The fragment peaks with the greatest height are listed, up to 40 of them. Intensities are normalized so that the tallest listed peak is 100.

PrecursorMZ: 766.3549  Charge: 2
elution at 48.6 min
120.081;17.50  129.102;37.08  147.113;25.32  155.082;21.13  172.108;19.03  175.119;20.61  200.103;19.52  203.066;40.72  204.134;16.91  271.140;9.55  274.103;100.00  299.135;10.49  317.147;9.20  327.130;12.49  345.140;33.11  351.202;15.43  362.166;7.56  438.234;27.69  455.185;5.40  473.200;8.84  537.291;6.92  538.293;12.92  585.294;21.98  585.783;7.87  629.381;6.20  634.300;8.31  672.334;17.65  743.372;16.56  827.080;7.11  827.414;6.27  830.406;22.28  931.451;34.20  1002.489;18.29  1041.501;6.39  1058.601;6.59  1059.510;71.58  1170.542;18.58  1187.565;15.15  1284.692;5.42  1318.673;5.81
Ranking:
  SDAAQGATSASFSFGK: high, 99%
Error: +0.1 ppm
Protein match: Nuclear pore complex protein Nup50 (Nup50, Q9JIH2)
Taxon: Mus musculus
Neutral mass: 1530.695 Da
Order taken from the database: S1-D2, S11-F12
Identified fragments: 120.081 [imm F]; 129.102 [y(1)-H2O]; 147.113 [y(1)]; 172.108 [int(AQ-CO)]; 200.103 [int(AQ)]; 203.066 [b(2)]; 204.134 [y(2)]; 271.140 [int(AAQ)]; 274.103 [b(3)]; 317.147 [a(4)]; 327.130 [b(4)-H2O]; 345.140 [b(4)]; 351.202 [y(3)]; 438.234 [y(4)]; 455.185 [b(5)-H2O]; 473.200 [b(5)]; 672.334 [y(6)]; 743.372 [y(7)]; 830.406 [y(8)]; 931.451 [y(9)]; 1002.489 [y(10)]; 1041.501 [y(11)-H2O]; 1059.510 [y(11)]; 1170.542 [y(12)-NH3]; 1187.565 [y(12)]

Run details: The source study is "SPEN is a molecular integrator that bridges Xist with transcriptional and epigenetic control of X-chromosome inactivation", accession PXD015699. Source organism: Mus musculus. Conditions of this sample: material: nuclear extract; extract: GFP-trap immunoprecipitate. Proteolysis was carried out with trypsin. Spectra were acquired by HCD fragmentation; the instrument was Q Exactive HF-X.